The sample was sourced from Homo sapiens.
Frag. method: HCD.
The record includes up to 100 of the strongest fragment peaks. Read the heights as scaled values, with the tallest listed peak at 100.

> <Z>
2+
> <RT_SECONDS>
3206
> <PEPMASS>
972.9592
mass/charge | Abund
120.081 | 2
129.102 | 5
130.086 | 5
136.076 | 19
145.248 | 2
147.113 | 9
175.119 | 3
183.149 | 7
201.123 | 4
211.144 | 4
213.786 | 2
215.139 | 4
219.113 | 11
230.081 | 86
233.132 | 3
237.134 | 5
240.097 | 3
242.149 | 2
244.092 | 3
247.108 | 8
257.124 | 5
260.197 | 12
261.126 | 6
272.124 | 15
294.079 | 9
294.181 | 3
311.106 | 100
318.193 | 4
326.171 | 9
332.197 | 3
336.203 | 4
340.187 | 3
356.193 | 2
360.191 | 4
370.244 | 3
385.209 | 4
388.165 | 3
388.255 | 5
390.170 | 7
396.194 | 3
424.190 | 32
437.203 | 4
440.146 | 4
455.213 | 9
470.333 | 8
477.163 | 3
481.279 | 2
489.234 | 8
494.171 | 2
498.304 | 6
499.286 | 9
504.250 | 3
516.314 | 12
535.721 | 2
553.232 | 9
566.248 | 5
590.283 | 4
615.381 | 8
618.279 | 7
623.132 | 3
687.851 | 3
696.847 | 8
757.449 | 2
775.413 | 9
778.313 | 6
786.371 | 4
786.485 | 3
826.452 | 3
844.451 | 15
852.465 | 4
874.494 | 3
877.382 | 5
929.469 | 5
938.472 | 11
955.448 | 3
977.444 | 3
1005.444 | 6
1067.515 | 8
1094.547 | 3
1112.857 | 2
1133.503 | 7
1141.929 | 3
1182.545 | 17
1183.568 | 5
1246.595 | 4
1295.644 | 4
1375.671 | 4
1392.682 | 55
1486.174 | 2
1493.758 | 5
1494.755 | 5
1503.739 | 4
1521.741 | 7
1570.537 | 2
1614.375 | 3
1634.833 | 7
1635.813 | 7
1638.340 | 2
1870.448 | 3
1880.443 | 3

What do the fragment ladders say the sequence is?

The 2+ precursor at m/z 972.9592 corresponds to a neutral mass of 1943.904 Da.

y series, read from the C-terminus, beginning at water plus a proton (19.018):
y1 147.113: +128.095 = K
y2 260.197: +113.084 = L/I
y3 388.255: +128.058 = Q
y4 516.314: +128.059 = Q
y5 615.381: +99.067 = V
y6 775.413: +160.032 = C(+57.02)
y7 938.472: +163.059 = Y
y8 1067.515: +129.043 = E
y9 1182.545: +115.030 = D
y11 1392.682: +210.137 = a gap consistent with L/I + P
Taking the last y ion from MH+ leaves 552.23 = a gap (residues unknown)

Start at 1.007 (a proton) and follow the b series from the N-terminus:
b2 311.106: +310.099 = a gap consistent with M(+15.99) + Y
b3 424.190: +113.084 = L/I
b4 553.232: +129.042 = E

Sequence with mass gaps: <310.099>LE<210.137>DEYC(+57.02)VQQLK. Any L could be I.

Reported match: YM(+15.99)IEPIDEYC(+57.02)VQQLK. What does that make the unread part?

YM(+15.99) accounts for the 310.099 gap (calc. 310.099).
PI accounts for the 210.137 gap (calc. 210.137).
Total: 1943.901 Da calculated, 1943.904 Da from the precursor.

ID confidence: 0.99
Fragment annotation:
311.11: b2
1392.68: y11
424.19: b3
136.08: Y immonium
1182.55: y9
516.31: y4
260.20: y2
938.47: y7
326.17: internal-PID
553.23: b4
775.41: y6
147.11: y1
499.29: y4-NH3
455.21: internal-EPID
615.38: y5
696.85: y11(2+)
1067.52: y8
247.11: b2-CH4SO
489.23: b4-CH4SO
183.15: internal-PI-CO
390.17: internal-M(+15.99)IE
618.28: internal-PIDEY
498.30: y4-H2O
778.31: internal-PIDEYC(+57.02)
261.13: internal-M(+15.99)I
129.10: y1-H2O
257.12: internal-QQ
388.26: y3
130.09: y1-NH3
360.19: b3-CH4SO
211.14: internal-PI
340.19: internal-IEP
370.24: y3-H2O
388.17: internal-C(+57.02)VQ
396.19: a3
233.13: internal-M(+15.99)I-CO
356.19: internal-VQQ
242.15: internal-QL